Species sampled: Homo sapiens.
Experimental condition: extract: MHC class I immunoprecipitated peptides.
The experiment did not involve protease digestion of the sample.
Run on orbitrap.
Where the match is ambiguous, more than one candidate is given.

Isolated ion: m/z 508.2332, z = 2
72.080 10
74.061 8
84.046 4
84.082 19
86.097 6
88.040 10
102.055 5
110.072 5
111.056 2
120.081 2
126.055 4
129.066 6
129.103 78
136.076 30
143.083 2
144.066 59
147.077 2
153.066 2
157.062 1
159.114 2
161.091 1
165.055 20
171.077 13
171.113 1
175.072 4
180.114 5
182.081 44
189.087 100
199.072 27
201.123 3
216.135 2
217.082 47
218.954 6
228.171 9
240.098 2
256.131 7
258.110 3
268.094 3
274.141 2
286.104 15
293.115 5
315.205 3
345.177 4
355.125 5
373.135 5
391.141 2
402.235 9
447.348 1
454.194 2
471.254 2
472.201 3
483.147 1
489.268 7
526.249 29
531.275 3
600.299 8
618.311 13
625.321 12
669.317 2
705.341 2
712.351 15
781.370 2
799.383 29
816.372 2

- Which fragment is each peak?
  182.08 is y1+ +Y, 526.25 is y4+ +KSE, 625.32 is y5+ +V, 712.35 is y6+ +S, 799.38 is y7+ +S, 217.08 is b2+ +DT, 391.14 is b4+ +SS, 618.31 is b6+ +VK, 705.34 is b7+ +S, 293.12 is y2-H2O+, 781.37 is y7-H2O+, 199.07 is b2-H2O+, 286.10 is b3-H2O+, 373.14 is b4-H2O+, 472.20 is b5-H2O+, 600.30 is b6-H2O+, 816.37 is b8-H2O+, 88.04 is a1+, 189.09 is a2+, 147.08 is int SS-CO, 157.06 is int SS-H2O, 175.07 is int SS, 216.14 is int KS, 228.17 is int VK, 256.13 is int SSV-H2O, 274.14 is int SSV, 315.21 is int SVK, 345.18 is int KSE, 402.24 is int SSVK, 72.08 is imm. V, 74.06 is imm. T, 84.05 is imm. E-H2O, 84.08 is imm. K-NH3, 102.06 is imm. E, 136.08 is imm. Y

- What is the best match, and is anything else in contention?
  * DTSSVKSEY 99%